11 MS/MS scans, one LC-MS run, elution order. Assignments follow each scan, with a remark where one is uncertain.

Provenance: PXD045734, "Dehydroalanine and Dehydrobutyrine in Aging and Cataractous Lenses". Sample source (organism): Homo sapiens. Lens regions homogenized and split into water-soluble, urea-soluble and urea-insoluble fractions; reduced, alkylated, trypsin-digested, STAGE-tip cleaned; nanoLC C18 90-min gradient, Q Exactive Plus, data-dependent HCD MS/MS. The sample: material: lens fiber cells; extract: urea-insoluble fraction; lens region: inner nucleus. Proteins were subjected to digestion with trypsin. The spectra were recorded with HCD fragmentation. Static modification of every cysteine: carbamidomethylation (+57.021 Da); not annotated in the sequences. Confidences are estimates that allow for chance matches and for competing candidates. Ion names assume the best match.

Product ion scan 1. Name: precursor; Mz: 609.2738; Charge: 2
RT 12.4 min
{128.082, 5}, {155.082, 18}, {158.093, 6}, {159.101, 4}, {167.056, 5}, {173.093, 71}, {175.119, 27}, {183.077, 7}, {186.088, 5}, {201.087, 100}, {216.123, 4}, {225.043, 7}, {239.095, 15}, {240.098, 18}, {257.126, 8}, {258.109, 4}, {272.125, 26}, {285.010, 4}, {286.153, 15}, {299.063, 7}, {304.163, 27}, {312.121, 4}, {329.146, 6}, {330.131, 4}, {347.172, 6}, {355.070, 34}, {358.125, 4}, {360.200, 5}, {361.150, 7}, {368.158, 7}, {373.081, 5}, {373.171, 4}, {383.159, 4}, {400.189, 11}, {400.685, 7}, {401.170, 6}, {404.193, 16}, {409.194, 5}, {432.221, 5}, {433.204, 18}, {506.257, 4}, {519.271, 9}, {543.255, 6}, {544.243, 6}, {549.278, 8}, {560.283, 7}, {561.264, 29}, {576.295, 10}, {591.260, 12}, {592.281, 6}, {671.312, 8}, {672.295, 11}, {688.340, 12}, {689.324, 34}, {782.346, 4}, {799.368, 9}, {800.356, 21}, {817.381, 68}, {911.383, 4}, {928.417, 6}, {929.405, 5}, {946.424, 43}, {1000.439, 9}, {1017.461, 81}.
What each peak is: 175.119 y1 +R; 304.163 y2 +E; 433.204 y3 +Q[+0.9840]; 561.264 y4 +Q; 689.324 y5 +Q; 817.381 y6 +Q; 409.194 y6(2+); 946.424 y7 +E; 1017.461 y8 +A; 201.087 b2 +AE; 272.125 b3 +A; 401.170 b4 +E; 158.093 y1-NH3; 286.153 y2-H2O; 543.255 y4-H2O; 544.243 y4-NH3; 671.312 y5-H2O; 672.295 y5-NH3; 799.368 y6-H2O; 800.356 y6-NH3; 400.189 y6-H2O(2+); 400.685 y6-NH3(2+); 928.417 y7-H2O; 929.405 y7-NH3; 1000.439 y8-NH3; 183.077 b2-H2O; 383.159 b4-H2O; 173.093 a2; 373.171 a4; 240.098 internal-EQ-H2O; 257.126 internal-QQ; 258.109 internal-EQ; 312.121 internal-EAE-H2O; 329.146 internal-AEQ; 330.131 internal-EAE
Possible peptides: {"AEAEQQQQ[+0.9840]ER": "likely", "AEAEQQQ[+0.9840]QER": "unlikely"}
Same sequence; the site is what is uncertain.

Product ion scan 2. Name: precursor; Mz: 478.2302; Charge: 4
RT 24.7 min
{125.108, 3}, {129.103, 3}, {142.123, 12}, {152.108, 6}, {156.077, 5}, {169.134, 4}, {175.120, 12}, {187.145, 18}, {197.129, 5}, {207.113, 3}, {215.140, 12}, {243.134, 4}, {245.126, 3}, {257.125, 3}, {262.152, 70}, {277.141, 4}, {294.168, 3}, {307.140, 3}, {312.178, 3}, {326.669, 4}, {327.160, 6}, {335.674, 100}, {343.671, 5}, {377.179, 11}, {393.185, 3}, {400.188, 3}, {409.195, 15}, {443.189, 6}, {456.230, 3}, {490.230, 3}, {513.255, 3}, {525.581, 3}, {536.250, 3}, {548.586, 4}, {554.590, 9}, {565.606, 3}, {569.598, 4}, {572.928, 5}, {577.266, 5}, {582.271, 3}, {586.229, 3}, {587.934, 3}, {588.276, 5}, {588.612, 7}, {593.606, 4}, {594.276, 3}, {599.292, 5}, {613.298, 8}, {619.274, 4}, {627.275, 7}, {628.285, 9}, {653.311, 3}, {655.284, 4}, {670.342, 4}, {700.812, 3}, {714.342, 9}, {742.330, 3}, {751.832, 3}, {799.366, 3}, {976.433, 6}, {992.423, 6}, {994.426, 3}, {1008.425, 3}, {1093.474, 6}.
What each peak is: nothing assigned
Possible peptides: no confident match

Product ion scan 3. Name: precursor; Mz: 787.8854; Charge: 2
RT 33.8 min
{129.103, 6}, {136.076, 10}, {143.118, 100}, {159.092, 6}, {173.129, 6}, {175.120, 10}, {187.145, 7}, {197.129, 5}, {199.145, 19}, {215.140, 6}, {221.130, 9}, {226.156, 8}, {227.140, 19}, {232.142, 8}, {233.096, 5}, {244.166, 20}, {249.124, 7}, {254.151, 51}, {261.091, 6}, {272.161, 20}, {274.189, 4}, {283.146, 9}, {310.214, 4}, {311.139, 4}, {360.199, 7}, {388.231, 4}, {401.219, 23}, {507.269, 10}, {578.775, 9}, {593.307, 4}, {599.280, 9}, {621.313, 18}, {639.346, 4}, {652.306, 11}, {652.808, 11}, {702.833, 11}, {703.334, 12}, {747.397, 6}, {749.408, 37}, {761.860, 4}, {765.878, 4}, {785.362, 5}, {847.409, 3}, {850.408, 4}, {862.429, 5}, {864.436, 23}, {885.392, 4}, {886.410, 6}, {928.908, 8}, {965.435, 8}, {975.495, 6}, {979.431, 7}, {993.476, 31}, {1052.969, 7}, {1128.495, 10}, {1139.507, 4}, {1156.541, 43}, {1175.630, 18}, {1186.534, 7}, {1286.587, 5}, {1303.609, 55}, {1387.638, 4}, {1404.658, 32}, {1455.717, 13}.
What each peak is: nothing assigned
Possible peptides: unknown

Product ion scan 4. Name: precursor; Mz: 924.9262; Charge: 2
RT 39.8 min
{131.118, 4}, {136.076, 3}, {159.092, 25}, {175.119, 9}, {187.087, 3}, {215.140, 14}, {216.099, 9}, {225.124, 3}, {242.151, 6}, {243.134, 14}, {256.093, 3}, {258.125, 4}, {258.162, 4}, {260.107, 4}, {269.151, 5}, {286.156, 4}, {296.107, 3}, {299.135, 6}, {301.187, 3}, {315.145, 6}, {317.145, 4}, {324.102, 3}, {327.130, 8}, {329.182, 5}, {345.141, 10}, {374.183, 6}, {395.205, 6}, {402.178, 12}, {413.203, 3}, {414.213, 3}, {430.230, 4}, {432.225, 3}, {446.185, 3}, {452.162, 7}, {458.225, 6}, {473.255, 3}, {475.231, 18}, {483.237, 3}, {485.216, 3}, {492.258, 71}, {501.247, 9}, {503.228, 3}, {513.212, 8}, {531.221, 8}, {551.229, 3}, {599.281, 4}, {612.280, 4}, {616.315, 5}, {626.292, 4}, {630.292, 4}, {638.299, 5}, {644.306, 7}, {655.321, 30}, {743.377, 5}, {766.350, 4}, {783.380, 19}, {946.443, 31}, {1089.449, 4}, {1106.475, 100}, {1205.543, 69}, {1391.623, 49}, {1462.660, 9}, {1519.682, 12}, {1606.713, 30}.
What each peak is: 175.119 y1 +R; 395.205 y3 +GY; 492.258 y4 +P; 655.321 y5 +Y; 783.380 y6 +Q; 946.443 y7 +Y; 1106.475 y8 +C; 1205.543 y9 +V; 1391.623 y10 +W; 1462.660 y11 +A; 1519.682 y12 +G; 1606.713 y13 +S; 243.134 b2 +IQ[+0.9840]; 458.225 b5 +SGA; 644.306 b6 +W; 743.377 b7 +V; 475.231 y4-NH3; 638.299 y5-NH3; 766.350 y6-NH3; 1089.449 y8-NH3; 225.124 b2-H2O; 626.292 b6-H2O; 215.140 a2; 430.230 a5; 616.315 a6; 216.099 internal-SGA; 258.125 internal-AW; 258.162 internal-WV-CO; 260.107 internal-VC; 286.156 internal-WV; 296.107 internal-CY-CO; 315.145 internal-GAW; 324.102 internal-CY; 345.141 internal-Q[+0.9840]SGA; 402.178 internal-SGAW; 414.213 internal-GAWV; 446.185 internal-WVC; 452.162 internal-CYQ; 551.229 internal-VCYQ; 136.076 imm. Y; 159.092 imm. W
Possible peptides: {"IQ[+0.9840]SGAWVCYQYPGYR": "confident"}
Molecular formula: C85H117N21O24S | Theoretical neutral mass: 1847.8301 Da | Precursor mass error: +4.2 ppm

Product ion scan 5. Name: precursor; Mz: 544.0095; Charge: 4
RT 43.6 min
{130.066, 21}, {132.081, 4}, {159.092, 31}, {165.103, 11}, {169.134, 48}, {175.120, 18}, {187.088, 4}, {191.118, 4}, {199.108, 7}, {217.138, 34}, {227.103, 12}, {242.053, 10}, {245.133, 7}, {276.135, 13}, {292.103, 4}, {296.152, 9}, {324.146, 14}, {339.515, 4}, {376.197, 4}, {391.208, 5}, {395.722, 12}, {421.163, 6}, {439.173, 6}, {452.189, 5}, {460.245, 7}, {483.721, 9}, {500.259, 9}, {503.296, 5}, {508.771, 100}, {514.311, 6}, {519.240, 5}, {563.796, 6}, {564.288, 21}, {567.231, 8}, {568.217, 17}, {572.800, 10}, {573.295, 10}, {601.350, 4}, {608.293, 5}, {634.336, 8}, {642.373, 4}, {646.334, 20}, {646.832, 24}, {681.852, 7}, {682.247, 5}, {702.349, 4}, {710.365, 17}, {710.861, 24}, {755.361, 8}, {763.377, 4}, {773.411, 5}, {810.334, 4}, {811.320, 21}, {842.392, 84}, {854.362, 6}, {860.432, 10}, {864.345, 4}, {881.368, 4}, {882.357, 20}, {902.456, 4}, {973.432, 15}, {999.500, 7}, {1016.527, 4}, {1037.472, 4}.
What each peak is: 175.120 y1 +R; 395.722 y6(2+); 460.245 y7(2+) +Q[+0.9840]; 1016.527 y8 +P; 508.771 y8(2+); 339.515 y8(3+); 572.800 y9(2+) +Q; 646.334 y10(2+) +F; 681.852 y11(2+) +A; 710.365 y12(2+) +G; 324.146 b2 +HW; 439.173 b3 +N[+0.9840]; 568.217 b4 +E; 811.320 b6 +WG; 882.357 b7 +A; 514.311 y4-NH3; 642.373 y5-NH3; 773.411 y6-NH3; 902.456 y7-NH3; 999.500 y8-NH3; 500.259 y8-NH3(2+); 563.796 y9-H2O(2+); 564.288 y9-NH3(2+); 421.163 b3-H2O; 864.345 b7-H2O; 296.152 a2; 854.362 a7; 199.108 internal-PQ[+0.9840]-CO; 227.103 internal-PQ[+0.9840]; 276.135 internal-FQ; 159.092 imm. W; 646.832 y10(2+)+i; 710.861 y12(2+)+i
Possible peptides: {"HWN[+0.9840]EWGAFQPQ[+0.9840]MQSLRR": "confident"}
Molecular formula: C97H137N29O27S | Theoretical neutral mass: 2171.9959 Da | Precursor mass error: +6.0 ppm

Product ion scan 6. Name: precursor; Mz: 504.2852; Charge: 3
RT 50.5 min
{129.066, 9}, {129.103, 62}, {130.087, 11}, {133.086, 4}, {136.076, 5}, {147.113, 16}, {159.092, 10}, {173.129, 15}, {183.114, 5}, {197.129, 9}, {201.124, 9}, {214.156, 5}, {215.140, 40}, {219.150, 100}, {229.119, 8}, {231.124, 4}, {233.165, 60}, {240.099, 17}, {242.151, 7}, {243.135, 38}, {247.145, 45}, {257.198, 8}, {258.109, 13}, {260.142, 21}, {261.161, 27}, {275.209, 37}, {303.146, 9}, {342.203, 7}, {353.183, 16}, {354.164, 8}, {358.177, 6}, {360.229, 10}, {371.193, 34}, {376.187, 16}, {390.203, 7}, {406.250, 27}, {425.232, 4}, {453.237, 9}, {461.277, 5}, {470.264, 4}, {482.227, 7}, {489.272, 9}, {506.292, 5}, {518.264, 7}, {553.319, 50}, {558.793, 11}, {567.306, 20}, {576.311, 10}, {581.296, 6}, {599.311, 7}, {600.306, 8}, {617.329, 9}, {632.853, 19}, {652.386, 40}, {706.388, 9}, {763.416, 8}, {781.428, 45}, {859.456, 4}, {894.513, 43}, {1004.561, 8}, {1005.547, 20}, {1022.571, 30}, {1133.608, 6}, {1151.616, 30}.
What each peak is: 147.113 y1 +K; 275.209 y2 +K; 406.250 y3 +M; 553.319 y4 +F; 652.386 y5 +V; 781.428 y6 +E; 894.513 y7 +L; 1022.571 y8 +Q; 1151.616 y9 +Q[+0.9840]; 576.311 y9(2+); 632.853 y10(2+) +L; 706.388 y11(2+) +F; 247.145 b2 +VF; 360.229 b3 +L; 489.272 b4 +Q[+0.9840]; 617.329 b5 +Q; 859.456 b7 +LE; 129.103 y1-H2O; 130.087 y1-NH3; 257.198 y2-H2O; 763.416 y6-H2O; 1004.561 y8-H2O; 1005.547 y8-NH3; 1133.608 y9-H2O; 567.306 y9-H2O(2+); 600.306 b5-NH3; 219.150 a2; 461.277 a4; 201.124 internal-EV-CO; 214.156 internal-QL-CO; 215.140 internal-LQ[+0.9840]-CO; 229.119 internal-EV; 233.165 internal-FL-CO; 242.151 internal-QL; 243.135 internal-LQ[+0.9840]; 258.109 internal-Q[+0.9840]Q; 260.142 internal-MK; 261.161 internal-FL; 342.203 internal-LEV; 358.177 internal-EVF-H2O; 371.193 internal-LQ[+0.9840]Q; 376.187 internal-EVF; 390.203 internal-FLQ[+0.9840]; 470.264 internal-QLEV; 518.264 internal-FLQ[+0.9840]Q
Possible peptides: {"VFLQ[+0.9840]QLEVFMKK": "confident"}
Molecular formula: C72H115N15O18S | Theoretical neutral mass: 1509.8265 Da | Precursor mass error: +4.8 ppm

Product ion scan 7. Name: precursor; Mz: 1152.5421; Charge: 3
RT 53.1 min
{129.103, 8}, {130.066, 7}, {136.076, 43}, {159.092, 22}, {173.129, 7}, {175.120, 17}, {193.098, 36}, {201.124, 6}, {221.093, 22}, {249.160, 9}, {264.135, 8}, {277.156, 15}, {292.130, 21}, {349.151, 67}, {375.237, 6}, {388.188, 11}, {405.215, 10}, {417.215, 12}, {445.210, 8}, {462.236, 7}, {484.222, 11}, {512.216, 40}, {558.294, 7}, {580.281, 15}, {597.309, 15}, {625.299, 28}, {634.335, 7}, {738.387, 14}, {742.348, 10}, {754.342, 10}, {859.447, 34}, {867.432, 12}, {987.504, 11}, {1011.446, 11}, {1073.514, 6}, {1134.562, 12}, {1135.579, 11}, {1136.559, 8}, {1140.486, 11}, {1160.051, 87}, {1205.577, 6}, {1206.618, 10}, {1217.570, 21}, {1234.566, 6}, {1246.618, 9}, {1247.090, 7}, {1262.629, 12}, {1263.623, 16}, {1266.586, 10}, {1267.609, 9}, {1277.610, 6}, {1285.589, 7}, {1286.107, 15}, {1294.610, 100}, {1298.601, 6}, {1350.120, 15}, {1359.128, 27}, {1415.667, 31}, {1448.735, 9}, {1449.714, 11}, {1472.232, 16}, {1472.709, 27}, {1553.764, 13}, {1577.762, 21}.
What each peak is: 175.120 y1 +R; 375.237 y3 +SL; 634.335 y5 +MQ; 859.447 y7 +PQ; 987.504 y8 +Q; 1134.562 y9 +F; 1262.629 y11 +GA; 1448.735 y12 +W; 1577.762 y13 +E; 1160.051 y18(2+); 1217.570 y19(2+) +D; 1294.610 y21(2+) +PG; 1359.128 y22(2+) +E; 1415.667 y23(2+) +L; 1472.232 y24(2+) +L; 1553.764 y25(2+) +Y; 221.093 b2 +GY; 349.151 b3 +Q; 512.216 b4 +Y; 625.299 b5 +L; 738.387 b6 +L; 867.432 b7 +E; 1234.566 b20(2+); 1298.601 b21(2+) +Q; 1285.589 y21-H2O(2+); 1286.107 y21-NH3(2+); 1350.120 y22-H2O(2+); 1266.586 b11-NH3; 193.098 a2; 484.222 a4; 597.309 a5; 173.129 internal-SL-CO; 201.124 internal-SL; 249.160 internal-YL-CO; 264.135 internal-YQ-CO; 277.156 internal-YL; 292.130 internal-YQ; 405.215 internal-QYL; 136.076 imm. Y; 159.092 imm. W; 1263.623 y11+i
Possible peptides: {"GYQYLLEPGDFRHWN[+0.9840]EWGAFQPQMQSLR with an M+1 precursor": "probable"}
Molecular formula: C159H220N42O44S | Theoretical neutral mass: 3453.5989 Da

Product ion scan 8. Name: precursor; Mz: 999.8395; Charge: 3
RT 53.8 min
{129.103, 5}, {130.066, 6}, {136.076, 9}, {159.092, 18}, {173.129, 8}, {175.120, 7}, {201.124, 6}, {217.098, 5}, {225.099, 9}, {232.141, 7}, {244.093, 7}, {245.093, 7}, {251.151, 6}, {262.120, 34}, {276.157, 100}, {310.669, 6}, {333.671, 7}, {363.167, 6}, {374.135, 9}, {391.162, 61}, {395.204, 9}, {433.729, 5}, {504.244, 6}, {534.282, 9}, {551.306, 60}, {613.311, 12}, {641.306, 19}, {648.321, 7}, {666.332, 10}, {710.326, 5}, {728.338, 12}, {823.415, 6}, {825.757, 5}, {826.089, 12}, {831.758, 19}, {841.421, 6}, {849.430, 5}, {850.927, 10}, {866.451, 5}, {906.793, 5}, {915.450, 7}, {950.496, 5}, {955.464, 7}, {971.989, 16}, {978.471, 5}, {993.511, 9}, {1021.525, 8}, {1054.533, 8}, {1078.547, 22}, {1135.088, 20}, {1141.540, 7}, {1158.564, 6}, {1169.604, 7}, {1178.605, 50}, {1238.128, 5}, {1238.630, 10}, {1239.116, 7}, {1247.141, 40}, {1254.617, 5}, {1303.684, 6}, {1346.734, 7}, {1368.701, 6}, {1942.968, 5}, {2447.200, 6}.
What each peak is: 175.120 y1 +R; 232.141 y2 +G; 551.306 y4 +YR; 276.157 y4(2+); 666.332 y5 +N[+0.9840]; 333.671 y5(2+); 866.451 y7 +LS; 433.729 y7(2+); 1158.564 y9 +YE; 850.927 y14(2+); 915.450 y15(2+) +E; 1942.968 y16 +L; 971.989 y16(2+); 1021.525 y17(2+) +V; 1078.547 y18(2+) +N; 1135.088 y19(2+) +L; 1178.605 y20(2+) +S; 1247.141 y21(2+) +H; 1303.684 y22(2+) +I; 262.120 b2 +FN; 391.162 b3 +E; 504.244 b4 +I; 641.306 b5 +H; 728.338 b6 +S; 841.421 b7 +L; 955.464 b8 +N; 1054.533 b9 +V; 534.282 y4-NH3; 849.430 y7-NH3; 978.471 y8-NH3; 1141.540 y9-NH3; 1254.617 y10-NH3; 1169.604 y20-H2O(2+); 1238.128 y21-H2O(2+); 1238.630 y21-NH3(2+); 245.093 b2-NH3; 374.135 b3-NH3; 710.326 b6-H2O; 823.415 b7-H2O; 363.167 a3; 613.311 a5; 993.511 prec-H2O(3+); 173.129 internal-SL-CO; 201.124 internal-SL; 225.099 internal-HS; 244.093 internal-NE; 251.151 internal-IH; 136.076 imm. Y; 159.092 imm. W
Possible peptides: {"FNEIHSLNVLEGSWVLYELSN[+0.9840]YRGR with an M+1 precursor": "probable"}
Molecular formula: C136H202N36O41 | Theoretical neutral mass: 2995.4828 Da

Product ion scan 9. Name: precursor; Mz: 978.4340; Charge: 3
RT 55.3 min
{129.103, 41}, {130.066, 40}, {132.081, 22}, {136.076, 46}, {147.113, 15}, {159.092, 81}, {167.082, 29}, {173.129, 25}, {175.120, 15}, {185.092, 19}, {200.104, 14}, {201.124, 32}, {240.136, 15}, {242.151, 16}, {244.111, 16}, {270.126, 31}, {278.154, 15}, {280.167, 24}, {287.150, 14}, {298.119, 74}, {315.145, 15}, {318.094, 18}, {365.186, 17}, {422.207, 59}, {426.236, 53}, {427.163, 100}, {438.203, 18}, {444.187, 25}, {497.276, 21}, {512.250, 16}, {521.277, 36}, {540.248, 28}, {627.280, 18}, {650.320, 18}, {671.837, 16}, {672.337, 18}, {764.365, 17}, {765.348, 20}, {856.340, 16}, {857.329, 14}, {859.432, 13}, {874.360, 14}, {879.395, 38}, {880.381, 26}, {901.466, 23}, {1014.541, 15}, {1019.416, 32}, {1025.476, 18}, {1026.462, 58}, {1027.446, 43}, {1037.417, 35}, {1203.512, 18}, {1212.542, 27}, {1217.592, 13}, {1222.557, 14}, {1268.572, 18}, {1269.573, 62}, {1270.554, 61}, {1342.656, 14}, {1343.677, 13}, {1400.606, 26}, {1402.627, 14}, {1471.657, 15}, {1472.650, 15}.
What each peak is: 147.113 y1 +K; 278.154 y2 +M; 365.186 y3 +S; 422.207 y4 +G; 521.277 y5 +V; 650.320 y6 +E; 765.348 y7 +N[+0.9840]; 879.395 y8 +N; 1026.462 y9 +F; 1212.542 y10 +W; 1269.573 y11 +G; 1400.606 y12 +M; 1471.657 y13 +A; 315.145 b2 +QW; 444.187 b3 +E; 874.360 b7; 1037.417 b8 +Y; 129.103 y1-H2O; 298.119 b2-NH3; 427.163 b3-NH3; 540.248 b4-NH3; 627.280 b5-NH3; 856.340 b7-H2O; 857.329 b7-NH3; 1019.416 b8-H2O; 1203.512 b10-H2O; 287.150 a2; 167.082 internal-PS-H2O; 173.129 internal-IS-CO; 185.092 internal-PS; 200.104 internal-QA; 201.124 internal-IS; 242.151 internal-LQ; 244.111 internal-GW; 318.094 internal-SDD; 426.236 internal-PSLQ; 497.276 internal-PSLQA; 136.076 imm. Y; 159.092 imm. W; 1472.650 y13+i
Possible peptides: {"QWEISDDYPSLQAMGWFNN[+0.9840]EVGSMK": "possible", "QWEISDDYPSLQAMGWFN[+0.9840]NEVGSMK": "possible"}
Same sequence; the site is what is uncertain.

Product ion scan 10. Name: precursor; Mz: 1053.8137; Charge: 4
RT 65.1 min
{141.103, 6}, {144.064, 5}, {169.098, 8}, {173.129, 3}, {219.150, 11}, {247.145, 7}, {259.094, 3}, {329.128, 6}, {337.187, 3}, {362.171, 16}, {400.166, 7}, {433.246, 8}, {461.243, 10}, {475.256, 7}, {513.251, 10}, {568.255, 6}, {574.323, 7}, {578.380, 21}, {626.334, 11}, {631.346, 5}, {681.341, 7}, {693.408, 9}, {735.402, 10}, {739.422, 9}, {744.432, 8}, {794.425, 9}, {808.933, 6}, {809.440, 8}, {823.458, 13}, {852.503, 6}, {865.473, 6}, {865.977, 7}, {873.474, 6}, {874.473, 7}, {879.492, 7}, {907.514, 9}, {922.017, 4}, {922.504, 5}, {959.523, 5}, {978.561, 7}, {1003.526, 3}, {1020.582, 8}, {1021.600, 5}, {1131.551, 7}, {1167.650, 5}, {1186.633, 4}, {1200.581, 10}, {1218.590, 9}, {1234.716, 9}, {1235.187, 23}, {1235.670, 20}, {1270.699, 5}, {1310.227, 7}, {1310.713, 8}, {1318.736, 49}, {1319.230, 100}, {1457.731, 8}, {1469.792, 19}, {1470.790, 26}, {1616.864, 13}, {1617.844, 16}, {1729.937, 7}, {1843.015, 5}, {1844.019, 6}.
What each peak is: 578.380 y4; 693.408 y5 +N[+0.9840]; 959.523 y7 +HE; 1469.792 y12; 735.402 y12(2+); 1616.864 y13 +F; 808.933 y13(2+); 1729.937 y14 +L; 865.473 y14(2+); 1843.015 y15 +L; 922.017 y15(2+); 978.561 y16(2+) +L; 823.458 y21(3+); 1318.736 y23(2+) +PA; 879.492 y23(3+); 247.145 b2 +FV; 362.171 b3 +D; 461.243 b4 +V; 574.323 b5 +L; 631.346 b6 +G; 744.432 b7 +L; 873.474 b8 +E; 1131.551 b10 +EE; 1218.590 b11 +S; 1310.227 y23-NH3(2+); 1200.581 b11-H2O; 1457.731 b14-H2O; 219.150 a2; 433.246 a4; 141.103 internal-PA-CO; 169.098 internal-PA; 259.094 internal-EE; 329.128 internal-PAC; 337.187 internal-PAPA; 400.166 internal-APAC; 513.251 internal-PACAL; 568.255 internal-PAPACA; 626.334 internal-PACALL; 809.440 y13(2+)+i; 865.977 y14(2+)+i; 874.473 b8+i; 1319.230 y23(2+)+i; 1470.790 y12+i; 1844.019 y15+i
Possible peptides: {"FVDVLGLEEESLGSVPAPACALLLLFPLTAQHEN[+0.9840]FRKK with an M+2 precursor": "probable"}
Molecular formula: C193H305N47O56S | Theoretical neutral mass: 4209.2184 Da

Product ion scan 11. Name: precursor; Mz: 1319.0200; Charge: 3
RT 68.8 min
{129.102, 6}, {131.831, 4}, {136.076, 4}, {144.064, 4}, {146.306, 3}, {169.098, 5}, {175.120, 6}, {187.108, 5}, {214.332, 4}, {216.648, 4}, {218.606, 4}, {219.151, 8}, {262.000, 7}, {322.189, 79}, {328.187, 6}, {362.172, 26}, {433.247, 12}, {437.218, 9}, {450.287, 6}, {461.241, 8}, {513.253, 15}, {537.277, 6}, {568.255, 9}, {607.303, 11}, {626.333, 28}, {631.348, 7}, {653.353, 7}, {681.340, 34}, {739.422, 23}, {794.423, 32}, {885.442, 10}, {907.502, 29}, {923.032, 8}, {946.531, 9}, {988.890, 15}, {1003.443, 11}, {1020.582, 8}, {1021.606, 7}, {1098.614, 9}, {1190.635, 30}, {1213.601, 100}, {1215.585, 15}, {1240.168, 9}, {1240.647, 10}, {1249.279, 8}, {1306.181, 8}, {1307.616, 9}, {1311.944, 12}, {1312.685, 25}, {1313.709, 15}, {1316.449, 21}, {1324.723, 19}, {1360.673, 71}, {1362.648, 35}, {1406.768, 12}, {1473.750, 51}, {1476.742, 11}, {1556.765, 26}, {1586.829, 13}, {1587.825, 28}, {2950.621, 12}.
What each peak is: 175.120 y1 +R; 322.189 y2 +F; 437.218 y3 +N[+0.9840]; 1213.601 y10; 607.303 y10(2+); 1360.673 y11 +F; 1473.750 y12 +L; 1586.829 y13 +L; 1190.635 y21(2+); 1240.168 y22(2+) +V; 362.172 b3 +FVD; 461.241 b4 +V; 631.348 b6 +LG; 219.151 a2; 433.247 a4; 1312.685 prec-H2O(3+); 169.098 internal-PA; 187.108 internal-SV; 328.187 internal-DVL; 513.253 internal-PACAL; 568.255 internal-PAPACA; 626.333 internal-PACALL; 1587.825 y13+i
Possible peptides: {"FVDVLGLEEESLGSVPAPACALLLLFPLTAQHEN[+0.9840]FR with an M+1 precursor": "likely"}